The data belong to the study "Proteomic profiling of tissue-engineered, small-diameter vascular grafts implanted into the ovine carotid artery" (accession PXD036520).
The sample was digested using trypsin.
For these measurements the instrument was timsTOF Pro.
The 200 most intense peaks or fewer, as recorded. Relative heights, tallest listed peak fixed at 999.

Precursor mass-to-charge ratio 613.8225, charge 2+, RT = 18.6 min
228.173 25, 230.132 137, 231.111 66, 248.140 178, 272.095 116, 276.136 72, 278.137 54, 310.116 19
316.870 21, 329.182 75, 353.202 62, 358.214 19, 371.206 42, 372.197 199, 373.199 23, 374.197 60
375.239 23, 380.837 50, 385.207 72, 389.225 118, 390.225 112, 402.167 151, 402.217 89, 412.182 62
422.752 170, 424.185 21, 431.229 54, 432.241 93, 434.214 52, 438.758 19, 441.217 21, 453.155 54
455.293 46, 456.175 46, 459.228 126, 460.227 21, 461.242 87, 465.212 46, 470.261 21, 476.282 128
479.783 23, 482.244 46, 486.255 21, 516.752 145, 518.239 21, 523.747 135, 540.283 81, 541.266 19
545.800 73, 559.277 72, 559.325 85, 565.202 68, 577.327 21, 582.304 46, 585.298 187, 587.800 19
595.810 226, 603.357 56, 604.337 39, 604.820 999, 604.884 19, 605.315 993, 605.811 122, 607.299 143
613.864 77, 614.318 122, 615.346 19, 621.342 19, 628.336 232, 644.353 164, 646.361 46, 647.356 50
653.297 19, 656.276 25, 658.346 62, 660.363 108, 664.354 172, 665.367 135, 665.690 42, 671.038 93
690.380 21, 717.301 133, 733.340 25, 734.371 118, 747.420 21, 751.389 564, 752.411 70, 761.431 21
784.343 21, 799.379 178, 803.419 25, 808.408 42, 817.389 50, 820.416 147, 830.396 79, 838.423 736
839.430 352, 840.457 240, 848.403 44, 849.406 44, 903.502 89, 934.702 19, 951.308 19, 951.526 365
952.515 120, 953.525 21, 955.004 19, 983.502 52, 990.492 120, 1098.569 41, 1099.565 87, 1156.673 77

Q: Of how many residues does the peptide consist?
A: Residue count: 11.

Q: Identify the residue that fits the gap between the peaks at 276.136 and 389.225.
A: gap=113.089; residue=leucine or isoleucine (L/I); residue mass=113.084

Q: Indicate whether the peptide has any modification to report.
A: No, there is none to report.

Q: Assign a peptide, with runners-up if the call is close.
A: QFLSSSTTISR - very high

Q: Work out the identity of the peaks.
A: 248.140 a(2) | 276.136 b(2) | 358.214 y(3)-NH3 | 371.206 b(3)-H2O | 372.197 b(3)-NH3 | 373.199 b(3)-NH3 13C | 375.239 y(3) | 389.225 b(3) | 459.228 b(4)-NH3 | 460.227 b(4)-NH3 13C | 476.282 y(4) | 559.325 y(5)-H2O | 577.327 y(5) | 604.820 prec-H2O(2+) | 646.361 y(6)-H2O | 664.354 y(6) | 733.340 b(7)-H2O | 734.371 y(7)-NH3 | 751.389 y(7) | 820.416 y(8)-H2O | 838.423 y(8) | 839.430 y(8) 13C | 951.526 y(9) | 1098.569 y(10)

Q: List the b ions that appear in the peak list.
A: b2 and b3.